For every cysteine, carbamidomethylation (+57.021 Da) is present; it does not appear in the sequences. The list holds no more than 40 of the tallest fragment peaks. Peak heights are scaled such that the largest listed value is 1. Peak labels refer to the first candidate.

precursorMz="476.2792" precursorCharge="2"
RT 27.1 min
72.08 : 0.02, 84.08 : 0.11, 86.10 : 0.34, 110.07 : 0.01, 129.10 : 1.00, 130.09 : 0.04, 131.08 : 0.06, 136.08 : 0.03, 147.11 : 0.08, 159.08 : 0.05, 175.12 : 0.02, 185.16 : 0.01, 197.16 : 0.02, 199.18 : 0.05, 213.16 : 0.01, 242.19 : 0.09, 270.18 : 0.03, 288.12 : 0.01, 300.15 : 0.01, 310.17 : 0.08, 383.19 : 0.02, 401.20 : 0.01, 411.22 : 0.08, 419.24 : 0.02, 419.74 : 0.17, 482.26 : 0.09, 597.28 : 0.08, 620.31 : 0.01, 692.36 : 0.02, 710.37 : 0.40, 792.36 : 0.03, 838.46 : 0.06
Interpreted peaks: 84.08 is K-NH3 immonium; 86.10 is L/I immonium; 129.10 is y1-H2O; 130.09 is y1-NH3; 136.08 is Y immonium; 147.11 is y1; 242.19 is b2; 288.12 is DAT internal; 300.15 is LDA internal; 310.17 is y2; 401.20 is LDAT internal; 411.22 is y3; 419.74 is y7 2+; 482.26 is y4; 597.28 is y5; 692.36 is y6-H2O; 710.37 is y6; 838.46 is y7
Match: IKLDATYK
Estimated probability: 0.99
PTMs: none
Molecular formula: C44H74N10O13
Precursor error: +0.2 ppm
Explained intensity: 88%
Bond coverage: 7 of 7
Organism: Nasonia vitripennis
Measured neutral mass: 950.544 Da
Stretches of unproven order: none

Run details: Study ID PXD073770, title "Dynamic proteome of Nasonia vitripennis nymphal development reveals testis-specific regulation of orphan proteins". Sampled organism(s): Nasonia vitripennis. The proteins were cleaved with trypsin. The instrument was Q Exactive HF.